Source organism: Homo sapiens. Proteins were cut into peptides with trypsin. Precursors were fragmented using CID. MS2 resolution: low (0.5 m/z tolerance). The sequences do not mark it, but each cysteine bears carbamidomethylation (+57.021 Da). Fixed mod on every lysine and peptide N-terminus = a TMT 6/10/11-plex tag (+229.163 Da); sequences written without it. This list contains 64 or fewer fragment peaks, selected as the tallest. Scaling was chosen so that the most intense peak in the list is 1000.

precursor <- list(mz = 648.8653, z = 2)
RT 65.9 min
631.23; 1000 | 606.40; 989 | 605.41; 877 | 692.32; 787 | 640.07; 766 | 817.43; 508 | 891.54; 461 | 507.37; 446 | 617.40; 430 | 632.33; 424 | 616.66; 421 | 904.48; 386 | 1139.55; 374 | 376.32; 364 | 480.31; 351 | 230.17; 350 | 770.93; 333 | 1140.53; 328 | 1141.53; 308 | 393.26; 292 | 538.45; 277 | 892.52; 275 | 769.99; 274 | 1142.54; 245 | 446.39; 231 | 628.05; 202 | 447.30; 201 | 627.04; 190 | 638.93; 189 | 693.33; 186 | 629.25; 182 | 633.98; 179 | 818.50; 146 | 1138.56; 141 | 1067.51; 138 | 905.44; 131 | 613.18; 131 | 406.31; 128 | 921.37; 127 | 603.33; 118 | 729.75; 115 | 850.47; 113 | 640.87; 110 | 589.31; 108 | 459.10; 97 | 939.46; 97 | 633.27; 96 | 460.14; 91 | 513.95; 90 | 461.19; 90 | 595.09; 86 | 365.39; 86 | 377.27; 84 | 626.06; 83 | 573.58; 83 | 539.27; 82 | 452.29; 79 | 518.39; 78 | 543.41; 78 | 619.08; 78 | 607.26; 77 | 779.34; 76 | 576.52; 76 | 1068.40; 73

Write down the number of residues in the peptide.
8 amino acid residues.

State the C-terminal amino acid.
Lysine, i.e. K.

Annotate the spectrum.
365.39 -> a1+ | 376.32 -> y1+ | 377.27 -> y1+ isotope | 393.26 -> b1+ | 447.30 -> y2+ | 452.29 -> a2+ | 480.31 -> b2+ | 518.39 -> y3+ | 605.41 -> y4+ | 640.07 -> p-H2O++ | 692.32 -> b4+ | 693.33 -> b4+ isotope | 779.34 -> b5+ | 817.43 -> y6+ | 818.50 -> y6+ isotope | 850.47 -> b6+ | 904.48 -> y7+ | 905.44 -> y7+ isotope | 921.37 -> b7+

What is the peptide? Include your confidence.
#1 YSPDSAAK (99%)

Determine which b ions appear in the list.
b1, b2, b4, b5, b6 and b7.

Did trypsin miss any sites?
Zero.

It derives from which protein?
Lymphocyte antigen 75 (LY75, O60449), residues 941 to 948.